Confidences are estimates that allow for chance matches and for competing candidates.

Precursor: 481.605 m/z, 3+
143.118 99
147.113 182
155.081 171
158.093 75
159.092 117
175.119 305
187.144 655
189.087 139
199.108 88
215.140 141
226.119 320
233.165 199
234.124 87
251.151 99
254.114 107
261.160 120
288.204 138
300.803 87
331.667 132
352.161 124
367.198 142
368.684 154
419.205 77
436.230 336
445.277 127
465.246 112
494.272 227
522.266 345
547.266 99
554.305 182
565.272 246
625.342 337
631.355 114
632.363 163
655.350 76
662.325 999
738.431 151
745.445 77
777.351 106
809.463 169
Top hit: TLFLEALKENHK 0.90
Mods: none
Chemical formula: C66H107N17O19
Calculated mass: 1441.7929 Da
Matched intensity: 14%
Bond coverage: 3 of 11
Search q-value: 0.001
Protein: Diaphanous-related formin 2 (Diaph2, A0A8I5ZUN2)
Residues the ladder does not order: T1-L2, F3-L7, K8-H11
Fragment ions:
| m/z | ion |
|---|---|
| 147.113 | y(1) |
| 187.144 | a(2) |
| 215.140 | b(2) |
| 655.350 | y(5) |

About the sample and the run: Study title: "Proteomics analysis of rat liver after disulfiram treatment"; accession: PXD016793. The sample was sourced from Rattus norvegicus. The sample: strain: Sprague-Dawley; material: liver; treatment: disulfiram; dose: 100 mg/kg body weight; medium: standard diet; time: 12 weeks. Digest: trypsin. The peptide ions were fragmented by HCD; the mass spectrometer was Q Exactive.